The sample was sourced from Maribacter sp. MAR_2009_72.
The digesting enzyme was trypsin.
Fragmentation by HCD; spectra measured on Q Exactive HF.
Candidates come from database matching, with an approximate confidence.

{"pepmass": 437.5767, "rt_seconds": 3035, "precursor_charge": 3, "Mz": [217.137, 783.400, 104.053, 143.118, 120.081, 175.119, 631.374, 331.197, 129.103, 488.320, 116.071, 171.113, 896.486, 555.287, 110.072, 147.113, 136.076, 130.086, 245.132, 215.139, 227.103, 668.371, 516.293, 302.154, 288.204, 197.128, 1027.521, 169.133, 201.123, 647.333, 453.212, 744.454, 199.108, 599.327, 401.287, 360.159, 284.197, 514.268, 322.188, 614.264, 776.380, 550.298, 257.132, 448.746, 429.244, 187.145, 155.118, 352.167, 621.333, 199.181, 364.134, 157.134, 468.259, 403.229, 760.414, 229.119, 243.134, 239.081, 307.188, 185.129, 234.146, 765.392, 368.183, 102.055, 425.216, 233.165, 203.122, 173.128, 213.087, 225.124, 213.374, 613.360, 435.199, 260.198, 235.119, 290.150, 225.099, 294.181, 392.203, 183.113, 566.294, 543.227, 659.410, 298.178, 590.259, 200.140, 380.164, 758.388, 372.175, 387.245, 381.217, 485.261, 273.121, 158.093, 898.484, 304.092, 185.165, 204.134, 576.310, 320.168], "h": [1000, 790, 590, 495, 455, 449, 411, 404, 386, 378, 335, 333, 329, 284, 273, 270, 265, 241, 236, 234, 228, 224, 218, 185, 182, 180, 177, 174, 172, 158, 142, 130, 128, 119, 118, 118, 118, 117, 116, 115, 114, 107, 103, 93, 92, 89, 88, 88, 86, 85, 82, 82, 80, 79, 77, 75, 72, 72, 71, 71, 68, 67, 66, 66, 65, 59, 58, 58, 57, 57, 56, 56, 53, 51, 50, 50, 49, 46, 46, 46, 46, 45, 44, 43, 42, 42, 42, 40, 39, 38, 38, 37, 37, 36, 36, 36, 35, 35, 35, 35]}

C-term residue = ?
Lysine [K].

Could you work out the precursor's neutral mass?
1309.708 Da. Working: subtract the proton mass 1.00728 from the m/z, then multiply by 3.

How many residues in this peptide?
It contains 12 residues.

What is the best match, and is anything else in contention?
LGIMIDISHPSK, probability 0.99

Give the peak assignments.
783.40 y7, 104.05 imm M, 143.12 a2, 331.20 y3, 129.10 y1-H2O, 171.11 b2, 896.49 y8, 555.29 y5, 110.07 imm H, 147.11 y1, 130.09 y1-NH3, 668.37 y6, 302.15 GIM internal, 1027.52 y9, 453.21 DISH internal, 599.33 y11++, 360.16 MID internal, 284.20 b3, 514.27 y9++, 448.75 y8++, 468.26 y4, 234.15 y2, 765.39 y7-H2O, 392.20 y7++

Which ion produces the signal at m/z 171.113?
The ion observed at m/z 171.113 is b2. It represents the first 2 residues (LG), charge 1+.

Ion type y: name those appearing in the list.
y1, y2, y3, y4, y5, y6, y7, y8, y9 and y11.